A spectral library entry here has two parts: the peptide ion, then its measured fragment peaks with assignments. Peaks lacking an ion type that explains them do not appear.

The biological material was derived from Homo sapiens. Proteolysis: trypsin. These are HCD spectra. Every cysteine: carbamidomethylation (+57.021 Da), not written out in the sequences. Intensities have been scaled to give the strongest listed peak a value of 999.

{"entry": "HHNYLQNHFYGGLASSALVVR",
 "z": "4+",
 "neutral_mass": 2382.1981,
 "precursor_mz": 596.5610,
 "mz": [110.072, 120.081, 136.075, 175.119, 274.188, 275.125, 373.256, 486.342, 522.746, 557.375, 644.411, 731.448, 734.834, 791.376, 802.478, 826.896, 861.397],
 "intensity": [129, 82, 82, 122, 115, 162, 689, 792, 115, 347, 497, 614, 999, 698, 130, 366, 120],
 "annotation": ["imm. H", "imm. F", "imm. Y", "y1", "y2", "b2", "y3", "y4", "b8++", "y5", "y6", "y7", "b12++", "b13++", "y8", "b14++", "b15-H2O++"]}
ID confidence: 99%

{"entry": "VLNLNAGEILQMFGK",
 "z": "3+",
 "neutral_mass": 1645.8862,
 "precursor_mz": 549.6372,
 "mz": [120.081, 129.102, 147.113, 185.165, 186.124, 187.071, 200.139, 204.134, 213.160, 228.134, 242.150, 327.202, 342.175, 351.202, 362.196, 373.190, 413.212, 440.286, 482.243, 537.306, 554.330, 593.276, 608.340, 610.301, 625.366, 665.366, 723.385, 794.404, 811.430, 836.468, 907.489, 924.514, 965.510, 1022.533, 1207.613],
 "intensity": [101, 122, 97, 356, 91, 112, 168, 395, 178, 241, 215, 246, 78, 536, 62, 88, 72, 92, 564, 75, 162, 489, 86, 587, 105, 90, 999, 283, 270, 308, 81, 93, 84, 137, 65],
 "annotation": ["imm. F", "y1-H2O", "y1", "a2", "y2-H2O", "int. GE", "int. LN-CO", "y2", "b2", "int. LN", "int. LQ", "b3", "int. NLN", "y3", "y6++", "int. LQM", "int. NLNA", "b4", "y4", "b5-NH3", "b5", "y5-NH3", "b6-NH3", "y5", "b6", "b7-NH3", "y6", "b8-NH3", "b8", "y7", "b9-NH3", "b9", "y8", "y9", "y11"]}
ID confidence: 99%

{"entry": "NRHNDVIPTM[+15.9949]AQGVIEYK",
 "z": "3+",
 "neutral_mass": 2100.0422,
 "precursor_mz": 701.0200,
 "mz": [110.072, 129.103, 130.087, 147.113, 171.112, 199.109, 230.077, 243.132, 310.175, 319.144, 368.677, 421.212, 425.218, 439.221, 552.302, 637.278, 708.396, 736.347, 821.441, 849.432, 907.488, 1252.625],
 "intensity": [111, 231, 95, 106, 94, 100, 59, 54, 367, 412, 80, 98, 54, 112, 79, 999, 275, 731, 247, 842, 318, 82],
 "annotation": ["imm. H", "y1-H2O", "y1-NH3", "y1", "int. PT-CO", "int. PT", "int. ND", "int. IE", "y2", "b5++", "b6++", "y3-H2O", "b7++", "y3", "y4", "b5", "y6", "b6", "a7", "b7", "y8", "y11"]}
ID confidence: 99%

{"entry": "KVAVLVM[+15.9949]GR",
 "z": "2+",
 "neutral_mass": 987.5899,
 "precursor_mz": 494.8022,
 "mz": [175.119, 200.176, 210.160, 211.145, 228.171, 232.141, 414.247, 462.803, 478.245, 527.330, 591.329, 626.400, 690.398, 697.437, 761.435, 796.505, 860.504],
 "intensity": [276, 61, 83, 63, 89, 55, 93, 73, 122, 237, 214, 207, 138, 999, 645, 429, 189],
 "annotation": ["y1", "a2", "b2-H2O", "b2-NH3", "b2", "y2", "y4-CH4SO", "prec-CH4SO++", "y4", "y5-CH4SO", "y5", "y6-CH4SO", "y6", "y7-CH4SO", "y7", "y8-CH4SO", "y8"]}
ID confidence: 99%